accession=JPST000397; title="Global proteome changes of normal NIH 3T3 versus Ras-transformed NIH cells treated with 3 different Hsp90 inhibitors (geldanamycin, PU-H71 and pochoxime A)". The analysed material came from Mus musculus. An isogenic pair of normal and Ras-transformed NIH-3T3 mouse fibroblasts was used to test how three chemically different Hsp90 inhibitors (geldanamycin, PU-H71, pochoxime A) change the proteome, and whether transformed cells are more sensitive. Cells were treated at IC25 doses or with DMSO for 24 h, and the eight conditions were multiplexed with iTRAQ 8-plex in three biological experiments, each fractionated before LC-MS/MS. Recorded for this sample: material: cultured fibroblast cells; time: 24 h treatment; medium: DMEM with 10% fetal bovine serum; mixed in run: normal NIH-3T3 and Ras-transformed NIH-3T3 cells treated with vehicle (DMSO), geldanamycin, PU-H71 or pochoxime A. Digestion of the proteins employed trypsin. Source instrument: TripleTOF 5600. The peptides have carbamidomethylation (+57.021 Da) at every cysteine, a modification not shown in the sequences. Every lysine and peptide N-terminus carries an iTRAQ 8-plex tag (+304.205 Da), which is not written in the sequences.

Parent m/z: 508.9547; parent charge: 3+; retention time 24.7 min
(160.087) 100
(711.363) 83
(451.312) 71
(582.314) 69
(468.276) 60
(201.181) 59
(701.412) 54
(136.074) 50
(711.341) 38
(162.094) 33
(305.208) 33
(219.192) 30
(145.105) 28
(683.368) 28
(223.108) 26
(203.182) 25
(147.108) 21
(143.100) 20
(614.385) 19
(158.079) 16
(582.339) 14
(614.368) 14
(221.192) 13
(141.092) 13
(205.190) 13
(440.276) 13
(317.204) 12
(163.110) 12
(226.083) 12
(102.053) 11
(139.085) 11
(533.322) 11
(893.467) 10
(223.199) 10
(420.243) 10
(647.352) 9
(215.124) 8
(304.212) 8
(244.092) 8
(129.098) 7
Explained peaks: y1+ 451.312 | y2+ 614.385 | y3+ 701.412 | b1+ 468.276 | b2+ 582.314 | b3+ 711.363 | b5-H2O+ 893.467 | a1+ 440.276 | a3+ 683.368 | int. NE-H2O 226.083 | int. NE 244.092 | E immonium 102.053 | Y immonium 136.074
Leading candidate: YNELSYK
Confidence in the match: 99%
PTMs: only the fixed ones; Elemental formula: C56[13C]14H109N15[15N]2O20; Calculated mass: 1523.8445 Da; Share of listed intensity explained: 45%; Backbone bonds with an ion: 6 of 6; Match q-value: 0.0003; Protein match: COP9 signalosome complex subunit 4 (Cops4, O88544); Position in protein: 208-214; Order taken from the database: none